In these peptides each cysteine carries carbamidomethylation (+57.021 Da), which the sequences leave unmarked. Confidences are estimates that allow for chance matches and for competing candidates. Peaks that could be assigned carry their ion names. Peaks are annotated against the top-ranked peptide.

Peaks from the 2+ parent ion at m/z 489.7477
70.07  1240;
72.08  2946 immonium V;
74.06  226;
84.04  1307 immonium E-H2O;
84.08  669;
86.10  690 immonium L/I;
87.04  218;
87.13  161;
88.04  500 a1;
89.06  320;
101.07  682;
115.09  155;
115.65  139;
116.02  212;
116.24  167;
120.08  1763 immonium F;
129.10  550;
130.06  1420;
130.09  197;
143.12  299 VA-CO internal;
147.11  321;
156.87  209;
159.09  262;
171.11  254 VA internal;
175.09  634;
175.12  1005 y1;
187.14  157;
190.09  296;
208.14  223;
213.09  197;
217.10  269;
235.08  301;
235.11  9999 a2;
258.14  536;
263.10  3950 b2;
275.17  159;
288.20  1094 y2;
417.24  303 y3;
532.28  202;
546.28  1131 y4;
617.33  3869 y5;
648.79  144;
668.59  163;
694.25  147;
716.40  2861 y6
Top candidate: DFVAEELR
Chance of being right: 99%
Modified residues: none; Formula: C43H67N11O15; Error: -1.0 ppm; Bond coverage: 6 of 7; Residues whose order the peaks leave open: D1-F2

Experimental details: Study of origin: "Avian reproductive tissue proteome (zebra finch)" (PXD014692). organism=Taeniopygia guttata. The study characterises the germline-restricted chromosome (GRC) of the zebra finch and tests whether GRC-linked gene paralogs are translated. Testes from seven males and ovaries from two females were analysed by gel-fractionated shotgun proteomics, searching for peptides specific to GRC-linked versus autosomal paralogs. Sample conditions: run type: fraction series; extract: RIPA buffer protein extract, SDS-PAGE in-gel tryptic digest. Enzymatic digestion was performed using trypsin. Mass spectrometer Q Exactive, fragmentation HCD.